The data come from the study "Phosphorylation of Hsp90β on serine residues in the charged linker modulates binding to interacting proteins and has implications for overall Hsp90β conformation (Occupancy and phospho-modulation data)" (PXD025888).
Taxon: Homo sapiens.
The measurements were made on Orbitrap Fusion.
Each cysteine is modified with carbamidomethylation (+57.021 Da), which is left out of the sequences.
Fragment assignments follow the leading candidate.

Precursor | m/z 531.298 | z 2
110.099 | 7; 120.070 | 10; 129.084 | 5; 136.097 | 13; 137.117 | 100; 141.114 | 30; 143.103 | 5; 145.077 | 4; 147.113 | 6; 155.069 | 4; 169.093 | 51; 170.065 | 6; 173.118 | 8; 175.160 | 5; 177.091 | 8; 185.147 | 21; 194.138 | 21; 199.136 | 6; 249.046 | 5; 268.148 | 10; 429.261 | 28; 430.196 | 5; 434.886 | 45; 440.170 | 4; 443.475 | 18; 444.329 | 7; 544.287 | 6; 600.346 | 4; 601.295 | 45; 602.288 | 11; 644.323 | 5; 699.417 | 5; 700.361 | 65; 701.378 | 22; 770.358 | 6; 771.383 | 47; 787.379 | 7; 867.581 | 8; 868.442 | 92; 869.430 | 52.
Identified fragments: {"429.261": "y3", "544.287": "y4", "601.295": "y5", "700.361": "y6", "771.383": "y7", "868.442": "y8", "194.138": "b2", "602.288": "y5 13C"}
Sequence: GK(+8.01)PAVGDMLR(+10.01)
Match probability: 99%
Other possibilities: -
Formula: C32[13C]12H78N8[15N]6O13S | From protein: FMR1-interacting protein NUFIP2 (NUFIP2, Q7Z417) | Location: 292-301